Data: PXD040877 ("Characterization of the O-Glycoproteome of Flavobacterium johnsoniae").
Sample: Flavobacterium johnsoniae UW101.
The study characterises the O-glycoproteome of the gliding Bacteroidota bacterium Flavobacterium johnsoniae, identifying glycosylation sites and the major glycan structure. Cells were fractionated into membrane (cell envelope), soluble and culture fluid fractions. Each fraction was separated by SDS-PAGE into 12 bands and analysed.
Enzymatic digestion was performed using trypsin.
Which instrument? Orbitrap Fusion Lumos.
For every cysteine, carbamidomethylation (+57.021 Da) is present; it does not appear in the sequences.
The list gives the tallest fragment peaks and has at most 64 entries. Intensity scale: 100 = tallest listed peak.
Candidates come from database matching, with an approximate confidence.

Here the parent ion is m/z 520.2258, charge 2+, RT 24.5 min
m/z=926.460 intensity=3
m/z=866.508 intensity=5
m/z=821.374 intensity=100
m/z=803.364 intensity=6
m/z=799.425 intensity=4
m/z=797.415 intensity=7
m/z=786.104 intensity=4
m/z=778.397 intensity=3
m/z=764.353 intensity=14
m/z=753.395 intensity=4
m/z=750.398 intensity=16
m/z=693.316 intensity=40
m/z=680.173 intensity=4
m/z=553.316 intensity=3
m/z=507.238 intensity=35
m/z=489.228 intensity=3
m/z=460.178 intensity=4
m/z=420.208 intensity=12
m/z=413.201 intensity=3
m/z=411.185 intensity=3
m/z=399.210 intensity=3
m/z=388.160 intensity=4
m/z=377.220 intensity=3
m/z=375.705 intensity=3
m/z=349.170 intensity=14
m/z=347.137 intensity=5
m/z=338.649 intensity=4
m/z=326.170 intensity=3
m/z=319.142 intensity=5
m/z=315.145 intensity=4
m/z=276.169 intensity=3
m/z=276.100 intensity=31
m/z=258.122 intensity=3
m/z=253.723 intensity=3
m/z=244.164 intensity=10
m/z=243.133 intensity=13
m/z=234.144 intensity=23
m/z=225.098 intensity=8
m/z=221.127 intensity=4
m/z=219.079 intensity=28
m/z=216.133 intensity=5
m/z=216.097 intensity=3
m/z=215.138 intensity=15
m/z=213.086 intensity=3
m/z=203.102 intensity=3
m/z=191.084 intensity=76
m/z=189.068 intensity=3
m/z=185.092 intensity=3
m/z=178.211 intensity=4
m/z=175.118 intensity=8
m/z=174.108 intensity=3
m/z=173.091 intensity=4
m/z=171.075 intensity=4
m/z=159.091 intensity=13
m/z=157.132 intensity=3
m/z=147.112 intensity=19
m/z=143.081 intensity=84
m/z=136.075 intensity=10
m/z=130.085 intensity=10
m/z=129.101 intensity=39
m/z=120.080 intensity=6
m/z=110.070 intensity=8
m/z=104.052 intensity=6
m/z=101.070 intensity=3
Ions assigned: y1 +K 147.112 | y2 +S 234.144 | y3 +D 349.170 | y4 +A 420.208 | y5 +S 507.238 | y6 +W 693.316 | y7 +A 764.353 | y8 +G 821.374 | b2 +SM 219.079 | b3 +G 276.100 | b4 +A 347.137 | y1-H2O 129.101 | y1-NH3 130.085 | y2-H2O 216.133 | y5-H2O 489.228 | y6-NH3^2 338.649 | y8-H2O 803.364 | a2 191.084 | a4 319.142 | int. MG 189.068 | int. AW 258.122 | int. GAW 315.145 | int. WSAD 460.178 | Imm-M 104.052 | Imm-W 159.091
Proposed peptides: {"SMGAWSADSK": "high"}
Molecular formula: C43H66N12O16S
Precursor mass error: -6.7 ppm
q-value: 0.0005
Taxon: Flavobacterium johnsoniae
Specificity: one end was not made by the enzyme
Residues whose order the peaks leave open: S1-M2